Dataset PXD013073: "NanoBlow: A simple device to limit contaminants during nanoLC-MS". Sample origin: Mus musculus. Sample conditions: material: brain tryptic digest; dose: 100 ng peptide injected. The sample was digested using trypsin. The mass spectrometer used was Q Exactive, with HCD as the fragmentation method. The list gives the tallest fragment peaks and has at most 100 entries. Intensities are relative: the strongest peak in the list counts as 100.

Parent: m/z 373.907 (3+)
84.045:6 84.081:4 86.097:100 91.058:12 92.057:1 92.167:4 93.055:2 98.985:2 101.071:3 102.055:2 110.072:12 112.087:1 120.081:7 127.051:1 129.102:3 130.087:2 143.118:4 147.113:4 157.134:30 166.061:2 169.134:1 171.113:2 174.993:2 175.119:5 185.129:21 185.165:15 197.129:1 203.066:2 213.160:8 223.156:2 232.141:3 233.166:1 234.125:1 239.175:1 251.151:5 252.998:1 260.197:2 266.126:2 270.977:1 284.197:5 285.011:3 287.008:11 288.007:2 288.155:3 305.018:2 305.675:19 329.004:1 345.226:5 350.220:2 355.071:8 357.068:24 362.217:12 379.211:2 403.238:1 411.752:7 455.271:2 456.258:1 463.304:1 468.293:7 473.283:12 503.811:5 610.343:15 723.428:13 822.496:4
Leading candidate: LALVLHQLGR
Estimated confidence: 0.99
Close rivals: none close
Modifications: none | Intensity explained: 74% | Bond coverage: 9 of 9 | Source protein: Tetratricopeptide repeat protein 7B (Ttc7b, E9Q6P5) | Protein positions: 770-779 | Species: Mus musculus | Neutral mass: 1118.699 Da | Residues whose order the peaks leave open: none
Matched peaks: 175.12: y1+; 232.14: y2+; 345.23: y3+; 473.28: y4+; 610.34: y5+; 305.68: y5++; 723.43: y6+; 362.22: y6++; 822.50: y7+; 411.75: y7++; 468.29: y8++; 503.81: y9++; 185.13: b2+; 455.27: y4-H2O+; 456.26: y4-NH3+; 403.24: y7-NH3++; 157.13: a2+; 143.12: LG-CO internal; 171.11: LG internal; 185.17: LV-CO internal; 213.16: LV internal; 223.16: LH-CO internal; 251.15: LH internal; 266.13: HQ internal; 284.20: ALV internal; 350.22: VLH internal; 379.21: LHQ internal; 463.30: LVLH internal; 84.05: immonium Q-NH3; 86.10: immonium L/I; 101.07: immonium Q; 110.07: immonium H; 112.09: immonium R-NH3